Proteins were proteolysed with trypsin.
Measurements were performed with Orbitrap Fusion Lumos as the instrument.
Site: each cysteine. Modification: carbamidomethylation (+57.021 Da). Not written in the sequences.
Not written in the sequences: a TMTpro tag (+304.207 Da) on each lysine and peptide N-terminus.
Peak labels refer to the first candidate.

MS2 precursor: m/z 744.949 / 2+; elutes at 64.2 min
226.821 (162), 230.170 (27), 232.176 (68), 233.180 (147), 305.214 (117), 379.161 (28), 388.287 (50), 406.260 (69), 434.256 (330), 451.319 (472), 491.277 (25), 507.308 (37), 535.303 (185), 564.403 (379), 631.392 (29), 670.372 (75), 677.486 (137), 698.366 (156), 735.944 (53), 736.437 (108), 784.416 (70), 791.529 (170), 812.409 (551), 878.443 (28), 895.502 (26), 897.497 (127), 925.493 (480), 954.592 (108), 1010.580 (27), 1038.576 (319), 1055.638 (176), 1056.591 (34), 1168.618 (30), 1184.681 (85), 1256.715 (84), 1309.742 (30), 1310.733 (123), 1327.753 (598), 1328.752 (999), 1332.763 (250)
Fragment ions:
* 451.319 = y1 +K
* 564.403 = y2 +L
* 677.486 = y3 +I
* 791.529 = y4 +N
* 954.592 = y5 +Y
* 1055.638 = y6 +T
* 434.256 = b1 +E
* 535.303 = b2 +T
* 698.366 = b3 +Y
* 812.409 = b4 +N
* 925.493 = b5 +I
* 1038.576 = b6 +L
* 406.260 = a1
* 507.308 = a2
* 670.372 = a3
* 784.416 = a4
* 897.497 = a5
* 1010.580 = a6
* 735.944 = precursor-H2O 2+
* 736.437 = precursor-NH3 2+
* 379.161 = internal TYN
* 305.214 = tag ion
Ranking:
1. ETYNILK - 99%
Mods: only the fixed ones
Calculated monoisotopic mass: 1487.8845 Da
Explained intensity: 60%
Bonds covered: 6 of 6
Stretches of unproven order: none